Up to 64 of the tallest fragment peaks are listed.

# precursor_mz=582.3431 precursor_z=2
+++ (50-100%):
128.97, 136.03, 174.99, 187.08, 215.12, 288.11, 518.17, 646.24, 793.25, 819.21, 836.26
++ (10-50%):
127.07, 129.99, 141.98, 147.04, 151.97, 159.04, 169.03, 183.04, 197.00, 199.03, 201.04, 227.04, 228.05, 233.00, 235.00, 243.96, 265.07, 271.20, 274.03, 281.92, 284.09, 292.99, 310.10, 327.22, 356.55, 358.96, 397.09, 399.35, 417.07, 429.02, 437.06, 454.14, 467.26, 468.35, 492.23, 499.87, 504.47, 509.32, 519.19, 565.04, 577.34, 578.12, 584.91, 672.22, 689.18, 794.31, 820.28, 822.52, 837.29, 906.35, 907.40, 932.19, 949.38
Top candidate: LTIFK[+43.0058]TELR
Chance of being right: 90%
Other candidates: none
PTMs: carbamylation on K5
Elemental formula: C53H90N14O15
Theoretical neutral mass: 1162.6710 Da
Error: +0.5 ppm
Backbone bonds with an ion: 7 of 8
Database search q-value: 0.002
Protein: Apolipoprotein B-100 (APOB, P04114)
Species: Homo sapiens
Peak assignments: 174.99 (y(1) +R), 288.11 (y(2) +L), 417.07 (y(3) +E), 518.17 (y(4) +T), 689.18 (y(5) +K[+43.0058]), 836.26 (y(6) +F), 949.38 (y(7) +I), 215.12 (b(2) +LT), 646.24 (b(5) +IFK[+43.0058]), 197.00 (b(2)-H2O), 310.10 (b(3)-H2O), 187.08 (a(2)), 519.19 (y(4) 13C), 837.29 (y(6) 13C)

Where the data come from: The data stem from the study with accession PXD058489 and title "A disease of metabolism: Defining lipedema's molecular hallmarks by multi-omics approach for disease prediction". organism=Homo sapiens. Sample details: run type: fraction series; material: subcutaneous adipose tissue; fraction: gel slice 1. The proteins underwent trypsin digestion. These spectra were measured on Orbitrap Fusion Lumos. Fragments were measured at unit resolution, so match them within 0.5 m/z.